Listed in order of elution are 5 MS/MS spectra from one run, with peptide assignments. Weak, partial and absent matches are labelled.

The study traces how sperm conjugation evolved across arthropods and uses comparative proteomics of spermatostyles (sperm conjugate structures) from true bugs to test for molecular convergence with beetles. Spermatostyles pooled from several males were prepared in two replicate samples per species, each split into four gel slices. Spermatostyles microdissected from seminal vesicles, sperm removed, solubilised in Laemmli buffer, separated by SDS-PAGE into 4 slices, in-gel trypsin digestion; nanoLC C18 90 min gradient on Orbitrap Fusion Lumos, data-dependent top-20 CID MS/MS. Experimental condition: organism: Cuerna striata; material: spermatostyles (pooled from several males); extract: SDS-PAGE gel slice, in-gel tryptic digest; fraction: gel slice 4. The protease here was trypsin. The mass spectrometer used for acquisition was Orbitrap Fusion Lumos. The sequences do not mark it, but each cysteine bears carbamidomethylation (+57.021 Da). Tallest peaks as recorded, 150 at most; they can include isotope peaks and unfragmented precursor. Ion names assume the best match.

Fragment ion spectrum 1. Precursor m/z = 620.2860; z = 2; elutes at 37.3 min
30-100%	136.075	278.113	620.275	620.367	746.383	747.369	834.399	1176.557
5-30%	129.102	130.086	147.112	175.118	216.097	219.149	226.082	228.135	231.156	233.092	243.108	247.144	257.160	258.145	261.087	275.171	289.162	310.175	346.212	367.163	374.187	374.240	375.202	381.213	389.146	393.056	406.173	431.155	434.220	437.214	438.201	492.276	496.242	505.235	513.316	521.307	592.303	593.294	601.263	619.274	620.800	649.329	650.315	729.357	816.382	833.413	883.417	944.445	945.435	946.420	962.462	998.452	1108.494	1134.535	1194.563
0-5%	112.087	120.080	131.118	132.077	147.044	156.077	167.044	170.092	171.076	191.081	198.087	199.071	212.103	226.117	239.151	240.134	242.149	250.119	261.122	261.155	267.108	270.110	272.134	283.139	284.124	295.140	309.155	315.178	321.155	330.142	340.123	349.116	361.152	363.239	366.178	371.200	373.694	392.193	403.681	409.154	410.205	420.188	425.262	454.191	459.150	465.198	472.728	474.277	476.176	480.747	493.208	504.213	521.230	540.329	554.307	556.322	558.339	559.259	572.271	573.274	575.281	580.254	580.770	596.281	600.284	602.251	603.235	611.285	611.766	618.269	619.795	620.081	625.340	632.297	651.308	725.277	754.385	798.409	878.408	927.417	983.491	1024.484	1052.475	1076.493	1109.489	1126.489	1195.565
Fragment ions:
* 147.112 = y1+ +K
* 310.175 = y2+ +Y
* 381.213 = y3+ +A
* 496.242 = y4+ +N(deam)
* 593.294 = y5+ +P
* 650.315 = y6+ +G
* 747.369 = y7+ +P
* 374.187 = y7++
* 834.399 = y8+ +S
* 962.462 = y9+ +Q
* 1076.493 = y10+ +N
* 278.113 = b2+ +YN
* 406.173 = b3+ +Q
* 493.208 = b4+ +S
* 129.102 = y1-H2O+
* 130.086 = y1-NH3+
* 816.382 = y8-H2O+
* 944.445 = y9-H2O+
* 945.435 = y9-NH3+
* 472.728 = y9-H2O++
* 261.087 = b2-NH3+
* 389.146 = b3-NH3+
* 476.176 = b4-NH3+
* 250.119 = a2+
* 611.285 = p-H2O++
* 611.766 = p-NH3++
* 198.087 = int. QS-H2O
* 216.097 = int. QS
* 243.108 = int. NQ
* 270.110 = int. GPN(deam)
* 284.124 = int. PN(deam)A
* 330.142 = int. NQS
* 367.163 = int. PGPN(deam)
* 438.201 = int. PGPN(deam)A
* 601.263 = int. PGPN(deam)AY
* 136.075 = imm(Y)
Best hit: YNQSPGPN(deam)AYK
Assignment confidence: 0.99
Measured neutral mass: 1238.557 Da

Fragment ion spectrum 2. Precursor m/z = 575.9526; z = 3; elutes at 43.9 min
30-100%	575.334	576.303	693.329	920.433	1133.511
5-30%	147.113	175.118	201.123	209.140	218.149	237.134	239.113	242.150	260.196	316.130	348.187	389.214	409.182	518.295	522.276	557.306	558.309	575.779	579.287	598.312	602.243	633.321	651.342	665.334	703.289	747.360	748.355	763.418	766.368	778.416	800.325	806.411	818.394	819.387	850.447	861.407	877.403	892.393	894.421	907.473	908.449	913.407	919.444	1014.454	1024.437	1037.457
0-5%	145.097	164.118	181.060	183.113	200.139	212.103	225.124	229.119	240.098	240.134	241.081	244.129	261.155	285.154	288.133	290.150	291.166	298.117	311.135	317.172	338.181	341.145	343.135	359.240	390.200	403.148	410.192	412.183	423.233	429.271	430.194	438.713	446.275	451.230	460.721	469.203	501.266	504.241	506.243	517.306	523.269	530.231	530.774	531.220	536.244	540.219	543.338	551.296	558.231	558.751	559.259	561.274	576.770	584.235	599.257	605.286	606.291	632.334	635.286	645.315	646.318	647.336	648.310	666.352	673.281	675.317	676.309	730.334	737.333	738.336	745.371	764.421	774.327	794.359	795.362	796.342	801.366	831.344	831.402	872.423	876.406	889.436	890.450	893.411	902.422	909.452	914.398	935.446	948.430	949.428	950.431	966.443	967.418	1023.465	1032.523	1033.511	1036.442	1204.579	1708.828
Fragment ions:
* 147.113 = y1+ +K
* 218.149 = y2+ +A
* 390.200 = y4+ +GN(deam)
* 518.295 = y5+ +K
* 633.321 = y6+ +D
* 748.355 = y7+ +D
* 819.387 = y8+ +A
* 410.192 = y8++
* 920.433 = y9+ +T
* 460.721 = y9++
* 1033.511 = y10+ +I
* 1204.579 = y12+ +GN
* 745.371 = y15++ +GDL
* 237.134 = b2+ +HV
* 409.182 = b4+ +GD
* 522.276 = b5+ +L
* 579.287 = b6+ +G
* 290.150 = b6++
* 693.329 = b7+ +N
* 806.411 = b8+ +I
* 907.473 = b9+ +T
* 200.139 = y2-H2O+
* 201.123 = y2-NH3+
* 501.266 = y5-NH3+
* 730.334 = y7-H2O+
* 801.366 = y8-H2O+
* 902.422 = y9-H2O+
* 561.274 = b6-H2O+
* 675.317 = b7-H2O+
* 676.309 = b7-NH3+
* 889.436 = b9-H2O+
* 209.140 = a2+
* 551.296 = a6+
* 665.334 = a7+
* 229.119 = int. DL
* 244.129 = int. DK
* 285.154 = int. LGN
* 403.148 = int. TADD
* 430.194 = int. ADDK
Best hit: HVGDLGNITADDKGN(deam)AK
Assignment confidence: 0.95
Measured neutral mass: 1724.836 Da

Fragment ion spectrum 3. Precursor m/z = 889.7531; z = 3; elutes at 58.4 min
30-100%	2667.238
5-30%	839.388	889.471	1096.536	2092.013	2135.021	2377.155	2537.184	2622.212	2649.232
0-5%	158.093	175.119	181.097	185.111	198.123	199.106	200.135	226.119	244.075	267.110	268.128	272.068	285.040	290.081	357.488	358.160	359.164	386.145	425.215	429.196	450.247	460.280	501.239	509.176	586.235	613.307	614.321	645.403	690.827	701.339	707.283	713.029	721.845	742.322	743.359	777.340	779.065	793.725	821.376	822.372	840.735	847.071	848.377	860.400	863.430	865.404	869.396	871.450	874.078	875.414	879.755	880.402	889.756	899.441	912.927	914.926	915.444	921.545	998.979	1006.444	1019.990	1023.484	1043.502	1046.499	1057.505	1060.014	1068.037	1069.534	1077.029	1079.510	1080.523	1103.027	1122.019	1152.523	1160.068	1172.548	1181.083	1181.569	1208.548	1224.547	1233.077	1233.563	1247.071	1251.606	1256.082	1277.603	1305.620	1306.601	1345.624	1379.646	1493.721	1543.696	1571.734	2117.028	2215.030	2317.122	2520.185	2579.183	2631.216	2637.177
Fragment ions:
* 175.119 = y1+ +R
* 425.215 = y3+ +YS
* 839.388 = y7+
* 1096.536 = y9+ +TR
* 1305.620 = b12+
* 914.926 = b16++
* 1057.505 = b19++ +PTS
* 1122.019 = b20++ +E
* 1247.071 = b22++ +YS
* 158.093 = y1-NH3+
* 821.376 = y7-H2O+
* 1079.510 = y9-NH3+
* 1208.548 = y10-NH3+
* 889.756 = p+++
* 2667.238 = p+
* 822.372 = y7-H2O+ iso1
* 1080.523 = y9-NH3+ iso1
Best hit: ECPQPTITGISVHETRPTSEYSR + a sodium ion in place of a proton (+21.982 Da) (site open)
Assignment confidence: 0.40
Close rivals: something unlisted (prob. 0.60)
Measured neutral mass: 2666.237 Da

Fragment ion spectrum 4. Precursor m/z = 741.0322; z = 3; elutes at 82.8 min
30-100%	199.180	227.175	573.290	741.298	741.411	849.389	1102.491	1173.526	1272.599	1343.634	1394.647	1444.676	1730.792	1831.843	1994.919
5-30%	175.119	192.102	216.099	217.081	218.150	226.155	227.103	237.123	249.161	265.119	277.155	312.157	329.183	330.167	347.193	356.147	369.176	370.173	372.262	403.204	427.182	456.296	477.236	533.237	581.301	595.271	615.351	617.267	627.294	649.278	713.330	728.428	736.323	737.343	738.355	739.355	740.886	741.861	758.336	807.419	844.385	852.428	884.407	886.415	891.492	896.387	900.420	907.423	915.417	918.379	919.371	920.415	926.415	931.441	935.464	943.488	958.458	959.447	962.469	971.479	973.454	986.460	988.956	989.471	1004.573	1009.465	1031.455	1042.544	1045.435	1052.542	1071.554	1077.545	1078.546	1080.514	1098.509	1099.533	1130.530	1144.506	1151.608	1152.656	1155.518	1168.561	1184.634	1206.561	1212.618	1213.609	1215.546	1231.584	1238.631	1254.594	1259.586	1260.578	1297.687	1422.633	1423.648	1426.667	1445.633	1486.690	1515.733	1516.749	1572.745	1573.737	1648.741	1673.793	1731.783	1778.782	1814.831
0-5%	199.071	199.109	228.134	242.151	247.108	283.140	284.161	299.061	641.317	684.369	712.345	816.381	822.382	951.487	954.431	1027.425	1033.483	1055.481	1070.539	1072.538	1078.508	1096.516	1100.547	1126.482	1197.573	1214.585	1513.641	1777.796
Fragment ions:
* 218.150 = y2+ +AK
* 347.193 = y3+ +E
* 595.271 = y5+ +PE(na)
* 758.336 = y6+ +Y
* 918.379 = y7+ +C
* 1031.455 = y8+ +I
* 1102.491 = y9+ +A
* 1173.526 = y10+ +A
* 1272.599 = y11+ +V
* 1343.634 = y12+ +A
* 1444.676 = y13+ +T
* 1515.733 = y14+ +A
* 1572.745 = y15+ +G
* 1673.793 = y16+ +T
* 1730.792 = y17+ +G
* 1831.843 = y18+ +T
* 1994.919 = y19+ +Y
* 227.175 = b2+ +II
* 329.183 = y3-H2O+
* 330.167 = y3-NH3+
* 1155.518 = y10-H2O+
* 1254.594 = y11-H2O+
* 1426.667 = y13-H2O+
* 1814.831 = y18-NH3+
* 907.423 = y18-H2O++
* 988.956 = y19-H2O++
* 199.180 = a2+
* 216.099 = int. GTG
* 237.123 = int. YT-CO
* 242.151 = int. AVA
* 247.108 = int. YT-H2O
* 249.161 = int. IY-CO
* 265.119 = int. YT
* 277.155 = int. IY
* 1516.749 = y14+ iso1
* 1573.737 = y15+ iso1
* 1731.783 = y17+ iso1
Best hit: IIYTGTGATAVAAICYPEEAK with a sodium ion in place of a proton (+21.982 Da) (unlocalised)
Assignment confidence: 0.90
Measured neutral mass: 2220.075 Da

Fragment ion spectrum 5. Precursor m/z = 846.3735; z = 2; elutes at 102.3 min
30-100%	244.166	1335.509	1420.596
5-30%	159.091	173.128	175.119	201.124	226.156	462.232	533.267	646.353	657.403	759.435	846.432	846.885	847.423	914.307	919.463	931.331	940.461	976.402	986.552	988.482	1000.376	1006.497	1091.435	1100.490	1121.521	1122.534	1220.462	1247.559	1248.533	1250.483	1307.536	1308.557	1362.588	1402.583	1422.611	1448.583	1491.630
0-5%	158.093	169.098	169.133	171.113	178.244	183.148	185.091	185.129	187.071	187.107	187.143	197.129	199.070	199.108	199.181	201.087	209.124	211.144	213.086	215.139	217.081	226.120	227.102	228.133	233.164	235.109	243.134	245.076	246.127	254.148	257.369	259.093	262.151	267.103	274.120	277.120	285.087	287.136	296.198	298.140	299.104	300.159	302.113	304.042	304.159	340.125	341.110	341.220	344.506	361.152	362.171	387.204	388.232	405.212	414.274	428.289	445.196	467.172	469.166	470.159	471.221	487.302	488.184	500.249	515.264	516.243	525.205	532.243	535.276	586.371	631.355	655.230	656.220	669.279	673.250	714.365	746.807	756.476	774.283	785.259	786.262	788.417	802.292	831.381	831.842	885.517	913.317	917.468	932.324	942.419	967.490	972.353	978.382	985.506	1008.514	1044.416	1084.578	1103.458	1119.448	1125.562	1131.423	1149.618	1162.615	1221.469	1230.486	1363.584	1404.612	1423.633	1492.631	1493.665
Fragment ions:
* 244.166 = y2+ +PK
* 414.274 = y4+ +GL
* 940.461 = y8+
* 1100.490 = y9+ +C
* 1247.559 = y10+ +F
* 1362.588 = y11+ +D
* 1491.630 = y12+ +E
* 201.124 = b2+ +SL
* 445.196 = b4+ +ED
* 1000.376 = b8+
* 1131.423 = b9+ +M
* 1335.509 = b11+ +FG
* 1448.583 = b12+ +L
* 226.156 = y2-H2O+
* 173.128 = a2+
* 1420.596 = a12+
* 1363.584 = y11+ iso1
* 1492.631 = y12+ iso1
Best hit: SLEDFCPEMFGLPK and a sodium ion in place of a proton (+21.982 Da), position not fixed by the fragments
Assignment confidence: 0.90
Measured neutral mass: 1690.732 Da